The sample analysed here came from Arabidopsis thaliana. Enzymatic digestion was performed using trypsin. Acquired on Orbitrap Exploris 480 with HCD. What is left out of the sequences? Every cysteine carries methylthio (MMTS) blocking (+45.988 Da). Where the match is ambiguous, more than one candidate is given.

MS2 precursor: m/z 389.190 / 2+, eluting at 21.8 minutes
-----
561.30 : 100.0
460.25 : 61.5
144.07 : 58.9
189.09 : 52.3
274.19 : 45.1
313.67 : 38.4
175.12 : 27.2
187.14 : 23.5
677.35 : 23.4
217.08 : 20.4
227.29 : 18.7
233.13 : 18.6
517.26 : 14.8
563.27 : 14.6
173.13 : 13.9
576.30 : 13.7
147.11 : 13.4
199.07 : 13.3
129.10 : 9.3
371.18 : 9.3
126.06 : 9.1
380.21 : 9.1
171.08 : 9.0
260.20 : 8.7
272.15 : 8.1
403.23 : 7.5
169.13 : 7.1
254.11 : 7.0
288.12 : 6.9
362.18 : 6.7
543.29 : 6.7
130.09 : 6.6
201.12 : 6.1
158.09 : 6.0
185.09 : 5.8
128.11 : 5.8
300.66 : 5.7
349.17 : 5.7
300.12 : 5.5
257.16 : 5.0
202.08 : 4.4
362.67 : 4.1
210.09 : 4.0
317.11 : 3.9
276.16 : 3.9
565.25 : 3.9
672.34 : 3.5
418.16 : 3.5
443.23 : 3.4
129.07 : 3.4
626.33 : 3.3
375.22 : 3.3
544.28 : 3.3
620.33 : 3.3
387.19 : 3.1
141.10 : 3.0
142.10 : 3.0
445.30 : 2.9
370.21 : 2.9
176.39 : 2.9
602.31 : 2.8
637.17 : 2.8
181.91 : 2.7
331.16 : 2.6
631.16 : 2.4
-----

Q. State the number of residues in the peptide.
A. The peptide has 7 residues.

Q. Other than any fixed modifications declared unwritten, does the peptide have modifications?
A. No modification to report.

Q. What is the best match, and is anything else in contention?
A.
1. DTTGEVR - almost certain

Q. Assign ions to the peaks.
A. 175.12 (y1 +R), 274.19 (y2 +V), 403.23 (y3 +E), 460.25 (y4 +G), 561.30 (y5 +T), 217.08 (b2 +DT), 158.09 (y1-NH3), 257.16 (y2-NH3), 443.23 (y4-NH3), 543.29 (y5-H2O), 544.28 (y5-NH3), 272.15 (y5-H2O(2+)), 199.07 (b2-H2O), 300.12 (b3-H2O), 189.09 (a2), 288.12 (int. TGE), 387.19 (int. TGEV)

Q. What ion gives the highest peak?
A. m/z 561.30 corresponds to y5, i.e. the last 5 residues (TGEVR), charge 1+.